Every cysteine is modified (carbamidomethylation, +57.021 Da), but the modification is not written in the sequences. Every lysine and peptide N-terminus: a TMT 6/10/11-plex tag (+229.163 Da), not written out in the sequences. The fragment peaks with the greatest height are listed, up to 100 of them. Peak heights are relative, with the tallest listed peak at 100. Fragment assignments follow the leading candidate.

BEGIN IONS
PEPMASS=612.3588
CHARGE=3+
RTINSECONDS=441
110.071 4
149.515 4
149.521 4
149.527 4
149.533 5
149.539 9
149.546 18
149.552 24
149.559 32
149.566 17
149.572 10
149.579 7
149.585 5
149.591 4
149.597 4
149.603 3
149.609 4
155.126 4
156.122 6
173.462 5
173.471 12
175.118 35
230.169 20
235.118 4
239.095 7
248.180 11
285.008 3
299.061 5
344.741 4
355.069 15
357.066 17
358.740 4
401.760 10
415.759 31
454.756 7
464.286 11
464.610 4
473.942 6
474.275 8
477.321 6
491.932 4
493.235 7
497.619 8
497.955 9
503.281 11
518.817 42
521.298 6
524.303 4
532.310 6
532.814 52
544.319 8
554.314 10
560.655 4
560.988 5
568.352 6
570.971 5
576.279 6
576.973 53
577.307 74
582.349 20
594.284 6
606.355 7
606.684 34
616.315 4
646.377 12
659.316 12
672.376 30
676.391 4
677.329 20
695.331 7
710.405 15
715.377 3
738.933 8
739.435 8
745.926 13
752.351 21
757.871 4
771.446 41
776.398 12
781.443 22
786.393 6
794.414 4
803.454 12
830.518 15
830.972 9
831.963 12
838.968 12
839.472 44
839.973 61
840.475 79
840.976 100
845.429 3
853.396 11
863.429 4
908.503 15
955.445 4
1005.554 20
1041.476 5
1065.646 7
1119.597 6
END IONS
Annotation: 175.118 is y1, 544.319 is y5, 672.376 is y6, 771.446 is y7, 908.503 is y8, 454.756 is y8^2+, 1005.554 is y9, 503.281 is y9^2+, 1119.597 is y10, 738.933 is y11^2+, 358.740 is b2^2+, 830.518 is b3, 415.759 is b3^2+, 464.286 is b4^2+, 532.814 is b5^2+, 582.349 is b6^2+, 646.377 is b7^2+, 710.405 is b8^2+, 745.926 is b9^2+, 781.443 is b10^2+, 830.972 is b11^2+, 524.303 is b5-NH3^2+, 606.355 is precursor-H2O^3+, 606.684 is precursor-NH3^3+, 110.071 is H immonium, 230.169 is tag ion, 739.435 is y11^2+ 13C
Peptide: EKNPHVQQAAVR
How sure: 99%
Chemical formula: C74[13C]8H137N23[15N]2O22
Mass error: -1.8 ppm
Intensity explained: 32%
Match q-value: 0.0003
Protein match: MAGE domain-containing protein (CTHT_0012190, G0S134)
Organism: Chaetomium thermophilum
Observed mass: 1834.055 Da
Order taken from the database: none

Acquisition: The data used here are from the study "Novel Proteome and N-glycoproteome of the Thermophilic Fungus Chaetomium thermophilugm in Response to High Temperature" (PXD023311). The sample derives from Thermochaetoides thermophila. Sample details: strain: CGMCC 3.17990; material: mycelium; medium: CCM medium; time: 3 days growth; temperature: 30, 50 and 55 °C mixed in one TMT set; fraction: 8. Digestion was done with trypsin. Mass spectrometer: Q Exactive Plus. Fragmentation method: HCD.